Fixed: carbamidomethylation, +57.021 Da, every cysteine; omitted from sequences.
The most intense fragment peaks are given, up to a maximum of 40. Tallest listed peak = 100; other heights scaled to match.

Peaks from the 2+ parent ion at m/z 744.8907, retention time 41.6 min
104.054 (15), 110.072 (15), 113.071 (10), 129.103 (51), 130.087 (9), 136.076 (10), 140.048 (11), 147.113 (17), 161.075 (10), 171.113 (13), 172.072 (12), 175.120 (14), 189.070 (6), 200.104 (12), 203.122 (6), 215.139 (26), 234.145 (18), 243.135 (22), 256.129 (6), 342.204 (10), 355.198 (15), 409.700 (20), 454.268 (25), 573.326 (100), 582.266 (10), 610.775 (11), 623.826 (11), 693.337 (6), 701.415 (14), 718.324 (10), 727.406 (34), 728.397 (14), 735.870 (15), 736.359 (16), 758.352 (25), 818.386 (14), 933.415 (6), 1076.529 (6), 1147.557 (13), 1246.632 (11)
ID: EIVAETDRVTGGNK [very likely, 90%]
Modified residues: none
Molecular formula: C61H105N19O24
Calculated mass: 1487.7580 Da
Precursor error: +5.9 ppm
Explained intensity: 35%
Bond coverage: 5 of 13
Protein's organism: Nematostella vectensis
Residues the ladder does not order: E1-I2, E5-D7, R8-N13
Labelled peaks:
- 129.103: y1-H2O
- 130.087: y1-NH3
- 147.113: y1
- 215.139: a2
- 243.135: b2
- 342.204: b3
- 623.826: y12^2
- 735.870: p-H2O^2
- 736.359: p-NH3^2
- 758.352: b7
- 1076.529: y10
- 1147.557: y11
- 1246.632: y12

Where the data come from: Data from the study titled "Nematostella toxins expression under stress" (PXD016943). Source organism: Nematostella vectensis. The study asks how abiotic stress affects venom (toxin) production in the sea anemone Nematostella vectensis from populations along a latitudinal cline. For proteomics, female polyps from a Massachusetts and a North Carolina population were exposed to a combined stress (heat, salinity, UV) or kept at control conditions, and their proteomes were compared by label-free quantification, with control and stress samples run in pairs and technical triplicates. Sample details: material: whole polyps (3 females pooled); strain: North Carolina population; treatment: control (20 °C, normal conditions). Cleaved with trypsin. MS2 spectra: HCD, acquired on Q Exactive.